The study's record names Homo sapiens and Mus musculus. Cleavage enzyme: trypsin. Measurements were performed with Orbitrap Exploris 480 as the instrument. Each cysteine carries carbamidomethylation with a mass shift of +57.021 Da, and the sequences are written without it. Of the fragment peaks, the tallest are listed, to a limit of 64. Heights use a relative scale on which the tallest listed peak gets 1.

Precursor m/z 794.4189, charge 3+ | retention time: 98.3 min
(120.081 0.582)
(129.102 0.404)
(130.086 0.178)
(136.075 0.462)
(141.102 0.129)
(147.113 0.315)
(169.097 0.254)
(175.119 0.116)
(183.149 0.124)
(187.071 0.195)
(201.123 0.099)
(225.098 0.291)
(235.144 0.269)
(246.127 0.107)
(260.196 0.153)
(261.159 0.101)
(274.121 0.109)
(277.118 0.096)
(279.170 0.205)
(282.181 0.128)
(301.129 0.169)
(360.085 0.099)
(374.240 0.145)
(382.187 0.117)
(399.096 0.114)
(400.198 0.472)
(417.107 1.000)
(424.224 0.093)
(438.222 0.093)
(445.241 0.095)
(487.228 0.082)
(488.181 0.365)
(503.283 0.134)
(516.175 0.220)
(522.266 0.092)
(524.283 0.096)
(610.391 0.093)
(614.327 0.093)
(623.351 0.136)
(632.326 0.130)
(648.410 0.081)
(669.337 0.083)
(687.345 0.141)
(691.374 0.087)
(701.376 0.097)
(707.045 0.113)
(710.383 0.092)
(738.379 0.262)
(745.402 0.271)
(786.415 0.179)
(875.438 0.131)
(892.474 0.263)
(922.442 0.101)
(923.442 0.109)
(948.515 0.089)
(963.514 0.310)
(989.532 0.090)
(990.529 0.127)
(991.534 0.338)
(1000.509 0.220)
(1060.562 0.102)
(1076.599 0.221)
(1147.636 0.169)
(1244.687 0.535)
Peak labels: 147.113 is y1, 260.196 is y2, 374.240 is y3, 503.283 is y4, 632.326 is y5, 745.402 is y6, 892.474 is y7, 963.514 is y8, 1076.599 is y9, 1147.636 is y10, 1244.687 is y11, 691.374 is y12²⁺, 991.534 is y18²⁺, 707.045 is y19³⁺, 400.198 is b3, 487.228 is b4, 687.345 is b6, 786.415 is b7, 1000.509 is b9, 129.102 is y1-H2O, 130.086 is y1-NH3, 382.187 is b3-H2O, 669.337 is b6-H2O, 235.144 is a2, 141.102 is internal PA-CO, 169.097 is internal PA, 201.123 is internal SL, 225.098 is internal HS, 261.159 is internal FL, 282.181 is internal PAL, 301.129 is internal YH, 120.081 is imm(F), 136.075 is imm(Y)
Hits: {"VYHSSLVVDHPALAFLEENLK": "99%"}
Modified residues: none; Elemental formula: C110H169N27O32; Theoretical neutral mass: 2380.2427 Da; Error: -3.3 ppm; Share of listed intensity explained: 61%; Backbone bonds with an ion: 17 of 20; From protein: Volume-regulated anion channel subunit LRRC8B (LRRC8B, Q6P9F7); Location: 470-490; Organism: Homo sapiens; Precursor neutral mass: 2380.235 Da; Order not fixed by the main ion series: V1-Y2, S5-L6, V8-D9